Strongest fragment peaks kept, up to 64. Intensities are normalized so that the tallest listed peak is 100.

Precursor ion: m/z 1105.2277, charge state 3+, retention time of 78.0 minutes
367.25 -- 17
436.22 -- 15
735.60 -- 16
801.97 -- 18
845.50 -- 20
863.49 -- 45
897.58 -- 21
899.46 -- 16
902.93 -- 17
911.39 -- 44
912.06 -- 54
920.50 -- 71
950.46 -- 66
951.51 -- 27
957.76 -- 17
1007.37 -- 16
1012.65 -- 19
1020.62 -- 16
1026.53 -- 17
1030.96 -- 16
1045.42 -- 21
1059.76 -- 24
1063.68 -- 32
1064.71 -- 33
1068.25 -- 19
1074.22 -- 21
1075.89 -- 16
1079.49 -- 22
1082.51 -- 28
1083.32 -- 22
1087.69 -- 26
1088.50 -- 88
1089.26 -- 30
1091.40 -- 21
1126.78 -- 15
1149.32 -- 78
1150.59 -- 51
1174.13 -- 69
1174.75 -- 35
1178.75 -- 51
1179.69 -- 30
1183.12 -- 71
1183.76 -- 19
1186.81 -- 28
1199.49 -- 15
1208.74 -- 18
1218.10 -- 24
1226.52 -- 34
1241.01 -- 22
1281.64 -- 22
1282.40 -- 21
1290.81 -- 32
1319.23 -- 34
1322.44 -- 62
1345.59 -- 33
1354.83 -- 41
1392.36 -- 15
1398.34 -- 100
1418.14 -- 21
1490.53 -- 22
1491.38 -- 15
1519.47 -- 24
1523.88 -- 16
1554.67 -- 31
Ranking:
1. SVLPKPIPASSTPFDGVVEELSLSGQAGGGTGAGM, 90%
Calculated monoisotopic mass: 3312.6548 Da; Precursor error: +2.0 ppm; Share of listed intensity explained: 29%; Backbone bonds with an ion: 10 of 34; Source protein: Uncharacterized protein (Tb06.4M18.770, Q584S1); Residues: 890-924; Taxon: Trypanosoma brucei; Precursor neutral mass: 3312.661 Da
Peak assignments:
y5 436.22
y11 863.49
y12 950.46
y13 1063.68
y14 1150.59
b7 735.60
b12 1178.75
b20^2 1026.53
b21^2 1082.51
b23^2 1183.12
b24^2 1226.52
b31^2 1490.53
b33^2 1554.67
y11-H2O 845.50
b11-H2O or y23-H2O^2 1059.76
y12 13C 951.51
b12 13C 1179.69

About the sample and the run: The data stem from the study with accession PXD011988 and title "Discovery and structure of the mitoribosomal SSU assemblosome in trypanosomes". Sample organism: Trypanosoma brucei brucei TREU927. Digestion protease: trypsin. Which instrument? LTQ Orbitrap Elite. Low-resolution MS/MS; allow 0.5 m/z on fragment masses.